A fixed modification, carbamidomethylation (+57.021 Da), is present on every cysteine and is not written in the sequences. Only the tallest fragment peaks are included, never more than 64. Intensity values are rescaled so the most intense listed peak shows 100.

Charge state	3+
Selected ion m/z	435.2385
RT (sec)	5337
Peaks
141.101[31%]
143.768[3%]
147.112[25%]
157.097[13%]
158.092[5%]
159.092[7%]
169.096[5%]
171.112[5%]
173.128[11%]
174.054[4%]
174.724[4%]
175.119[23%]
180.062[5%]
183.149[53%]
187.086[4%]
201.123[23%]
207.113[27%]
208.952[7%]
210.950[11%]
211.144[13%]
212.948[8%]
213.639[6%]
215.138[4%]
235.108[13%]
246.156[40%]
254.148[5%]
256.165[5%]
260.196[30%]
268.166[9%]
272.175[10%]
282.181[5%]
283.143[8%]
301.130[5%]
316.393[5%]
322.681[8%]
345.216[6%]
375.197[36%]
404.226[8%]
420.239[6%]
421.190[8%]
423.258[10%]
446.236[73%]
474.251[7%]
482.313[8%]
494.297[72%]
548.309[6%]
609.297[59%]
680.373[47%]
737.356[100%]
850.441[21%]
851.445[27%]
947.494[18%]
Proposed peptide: GVVTPIGAYAEAR
Assignment confidence: 99%
PTMs: none; Formula: C58H94N16O18; Precursor mass error: +0.4 ppm; Taxon: Bdellovibrio bacteriovorus; Measured neutral mass: 1302.694 Da; Residues whose order the peaks leave open: G1-V2, G7-A8
Labelled peaks: 175.119 is y1 | 246.156 is y2 | 375.197 is y3 | 446.236 is y4 | 609.297 is y5 | 737.356 is y7 | 850.441 is y8 | 947.494 is y9 | 474.251 is y9 2+ | 157.097 is b2 | 256.165 is b3 | 158.092 is y1-NH3 | 171.112 is internal IG | 173.128 is internal VT-CO | 183.149 is internal PI-CO | 201.123 is internal VT | 207.113 is internal AY-CO | 211.144 is internal PI | 235.108 is internal AY | 268.166 is internal PIG

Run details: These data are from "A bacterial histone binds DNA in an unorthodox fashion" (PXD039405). Sample details: organism: Bdellovibrio bacteriovorus; material: cells; extract: whole cell extract; method: Q Exactive, HCD, 120 min gradient. The digestion used trypsin. Ion dissociation was performed by HCD.